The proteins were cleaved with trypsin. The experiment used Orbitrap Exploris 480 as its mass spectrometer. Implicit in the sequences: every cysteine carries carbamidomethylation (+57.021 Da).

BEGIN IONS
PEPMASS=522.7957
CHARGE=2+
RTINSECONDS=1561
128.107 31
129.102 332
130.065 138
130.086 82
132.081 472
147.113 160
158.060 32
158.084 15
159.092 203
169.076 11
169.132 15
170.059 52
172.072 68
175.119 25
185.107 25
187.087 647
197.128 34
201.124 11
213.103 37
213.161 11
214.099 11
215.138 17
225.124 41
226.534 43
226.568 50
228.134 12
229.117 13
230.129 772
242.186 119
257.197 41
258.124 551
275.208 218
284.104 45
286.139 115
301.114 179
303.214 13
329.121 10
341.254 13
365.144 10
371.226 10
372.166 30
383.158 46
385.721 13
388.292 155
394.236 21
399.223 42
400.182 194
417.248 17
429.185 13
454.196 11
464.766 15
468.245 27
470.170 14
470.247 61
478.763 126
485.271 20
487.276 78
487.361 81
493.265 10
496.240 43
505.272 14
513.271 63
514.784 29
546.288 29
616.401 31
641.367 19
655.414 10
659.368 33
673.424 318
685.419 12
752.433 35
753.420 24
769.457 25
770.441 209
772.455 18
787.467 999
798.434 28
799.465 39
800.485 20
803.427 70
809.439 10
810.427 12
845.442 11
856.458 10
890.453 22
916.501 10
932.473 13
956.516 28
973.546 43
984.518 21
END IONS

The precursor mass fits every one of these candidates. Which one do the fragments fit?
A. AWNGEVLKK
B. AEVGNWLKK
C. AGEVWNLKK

AWNGEVLKK, option A.

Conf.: 0.99
Ions assigned:
787.467: y7
230.129: a2
258.124: b2
129.102: y1-H2O
673.424: y6
275.208: y2
770.441: y7-NH3
159.092: imm(W)
400.182: internal-NGEV
301.114: internal-NGE
147.113: y1
388.292: y3
478.763: y8-NH3++
242.186: internal-LK
286.139: internal-GEV
130.086: y1-NH3
487.361: y4
487.276: y8++
172.072: internal-NG
973.546: y8
399.223: internal-GEVL
257.197: y2-H2O
616.401: y5
372.166: b3
956.516: y8-NH3
769.457: y7-H2O
394.236: y7++
229.117: internal-EV
429.185: b4
385.721: y7-NH3++
341.254: internal-VLK
213.161: internal-VL
201.124: internal-EV-CO
655.414: y6-H2O